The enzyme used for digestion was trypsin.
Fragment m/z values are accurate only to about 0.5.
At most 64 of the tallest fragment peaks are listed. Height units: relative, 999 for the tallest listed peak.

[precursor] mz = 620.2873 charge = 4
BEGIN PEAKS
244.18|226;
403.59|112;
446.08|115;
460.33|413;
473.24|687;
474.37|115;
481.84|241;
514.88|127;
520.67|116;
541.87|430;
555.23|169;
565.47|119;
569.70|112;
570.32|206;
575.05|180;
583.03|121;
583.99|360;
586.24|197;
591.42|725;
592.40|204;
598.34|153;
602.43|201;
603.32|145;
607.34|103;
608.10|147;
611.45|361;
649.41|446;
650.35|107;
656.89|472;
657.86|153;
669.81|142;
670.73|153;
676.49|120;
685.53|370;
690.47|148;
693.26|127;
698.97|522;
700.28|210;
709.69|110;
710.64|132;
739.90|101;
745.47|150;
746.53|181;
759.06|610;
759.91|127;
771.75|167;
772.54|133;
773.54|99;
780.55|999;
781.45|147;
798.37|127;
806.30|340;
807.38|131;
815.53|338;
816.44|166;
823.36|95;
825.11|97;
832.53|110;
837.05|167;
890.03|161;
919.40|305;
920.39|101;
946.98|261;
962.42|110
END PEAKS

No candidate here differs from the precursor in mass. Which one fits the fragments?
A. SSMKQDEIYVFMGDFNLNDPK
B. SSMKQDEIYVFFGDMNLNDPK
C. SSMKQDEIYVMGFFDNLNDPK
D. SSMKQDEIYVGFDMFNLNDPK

Candidate C: SSMKQDEIYVMGFFDNLNDPK. Tally of matched b and y ions: 20 for A, 16 for B, 25 for C and 18 for D.

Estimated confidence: secure, 99%
Annotated peaks: 244.18 -> y2 +PK, 473.24 -> y4 +ND, 586.24 -> y5 +L, 700.28 -> y6 +N, 815.53 -> y7 +D, 962.42 -> y8 +F, 481.84 -> y8++, 583.99 -> y10++ +GF, 649.41 -> y11++ +M, 698.97 -> y12++ +V, 780.55 -> y13++ +Y, 837.05 -> y14++ +I, 806.30 -> b7, 919.40 -> b8 +I, 460.33 -> b8++, 541.87 -> b9++ +Y, 591.42 -> b10++ +V, 656.89 -> b11++ +M, 685.53 -> b12++ +G, 759.06 -> b13++ +F, 832.53 -> b14++ +F, 890.03 -> b15++ +D, 946.98 -> b16++ +N, 798.37 -> y7-NH3, 474.37 -> y4 iso1, 807.38 -> b7 iso1, 816.44 -> y7 iso1, 920.39 -> b8 iso1